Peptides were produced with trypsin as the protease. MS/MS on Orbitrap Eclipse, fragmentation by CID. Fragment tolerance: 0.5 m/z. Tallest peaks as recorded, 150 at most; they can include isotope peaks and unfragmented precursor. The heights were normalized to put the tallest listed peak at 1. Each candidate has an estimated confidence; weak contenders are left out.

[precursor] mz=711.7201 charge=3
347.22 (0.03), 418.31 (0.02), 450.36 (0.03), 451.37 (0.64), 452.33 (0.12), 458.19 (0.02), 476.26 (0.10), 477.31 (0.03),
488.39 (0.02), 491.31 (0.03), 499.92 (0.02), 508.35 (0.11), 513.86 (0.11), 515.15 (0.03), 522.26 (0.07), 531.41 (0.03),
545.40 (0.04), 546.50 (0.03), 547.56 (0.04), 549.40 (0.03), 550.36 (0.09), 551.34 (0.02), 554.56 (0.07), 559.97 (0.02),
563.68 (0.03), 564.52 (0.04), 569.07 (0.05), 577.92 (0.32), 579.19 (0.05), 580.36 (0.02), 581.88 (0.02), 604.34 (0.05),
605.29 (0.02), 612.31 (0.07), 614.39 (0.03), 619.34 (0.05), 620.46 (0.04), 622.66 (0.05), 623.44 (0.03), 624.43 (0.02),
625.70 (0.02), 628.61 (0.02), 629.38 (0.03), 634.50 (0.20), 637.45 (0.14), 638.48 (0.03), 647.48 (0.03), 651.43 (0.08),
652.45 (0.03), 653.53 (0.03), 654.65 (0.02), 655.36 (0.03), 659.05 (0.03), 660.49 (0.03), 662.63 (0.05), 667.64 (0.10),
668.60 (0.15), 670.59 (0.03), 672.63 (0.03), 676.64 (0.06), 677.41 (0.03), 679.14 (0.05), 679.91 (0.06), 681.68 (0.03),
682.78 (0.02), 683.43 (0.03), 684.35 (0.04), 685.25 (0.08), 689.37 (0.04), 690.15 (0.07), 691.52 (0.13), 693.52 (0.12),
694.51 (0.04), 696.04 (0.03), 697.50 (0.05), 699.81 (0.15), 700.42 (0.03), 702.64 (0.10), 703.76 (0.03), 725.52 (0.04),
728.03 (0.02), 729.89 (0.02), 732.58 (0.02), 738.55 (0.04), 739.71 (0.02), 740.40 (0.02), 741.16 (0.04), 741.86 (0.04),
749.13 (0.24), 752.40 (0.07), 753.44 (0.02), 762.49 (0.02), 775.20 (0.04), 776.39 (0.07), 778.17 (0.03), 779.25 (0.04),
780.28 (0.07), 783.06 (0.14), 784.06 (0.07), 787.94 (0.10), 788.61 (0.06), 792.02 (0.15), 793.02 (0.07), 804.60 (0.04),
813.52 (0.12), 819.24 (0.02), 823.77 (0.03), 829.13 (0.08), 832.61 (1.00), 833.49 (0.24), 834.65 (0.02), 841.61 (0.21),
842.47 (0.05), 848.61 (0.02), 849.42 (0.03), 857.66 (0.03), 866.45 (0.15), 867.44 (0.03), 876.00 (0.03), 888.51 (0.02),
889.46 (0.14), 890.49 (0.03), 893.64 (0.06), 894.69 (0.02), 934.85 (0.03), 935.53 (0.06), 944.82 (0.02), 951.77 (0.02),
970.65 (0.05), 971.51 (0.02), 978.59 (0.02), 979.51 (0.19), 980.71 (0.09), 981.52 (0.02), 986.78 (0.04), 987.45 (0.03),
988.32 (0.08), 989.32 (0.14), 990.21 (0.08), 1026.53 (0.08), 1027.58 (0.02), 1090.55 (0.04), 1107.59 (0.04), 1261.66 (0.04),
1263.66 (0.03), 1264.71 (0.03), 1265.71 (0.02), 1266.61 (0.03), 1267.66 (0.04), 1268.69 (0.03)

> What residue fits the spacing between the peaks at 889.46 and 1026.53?
Gap 137.07: histidine (H), residue mass 137.06.

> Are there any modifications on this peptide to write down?
Yes, it bears a TMTpro tag on the N-terminus and a TMTpro tag on K13.

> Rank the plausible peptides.
1. (tmtpro)-DEINLHQLNDEGK(tmtpro) - high, 99%

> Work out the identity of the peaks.
- 451.37: y1
- 508.35: y2
- 637.45: y3
- 752.40: y4
- 866.45: y5
- 979.51: y6
- 1107.59: y7
- 776.39: b4
- 889.46: b5
- 1026.53: b6
- 513.86: b6(2+)
- 577.92: b7(2+)
- 1267.66: b8
- 634.50: b8(2+)
- 691.52: b9(2+)
- 749.13: b10(2+)
- 813.52: b11(2+)
- 452.33: y1 isotope
- 638.48: y3 isotope
- 753.44: y4 isotope
- 867.44: y5 isotope
- 890.49: b5 isotope
- 1027.58: b6 isotope
- 1268.69: b8 isotope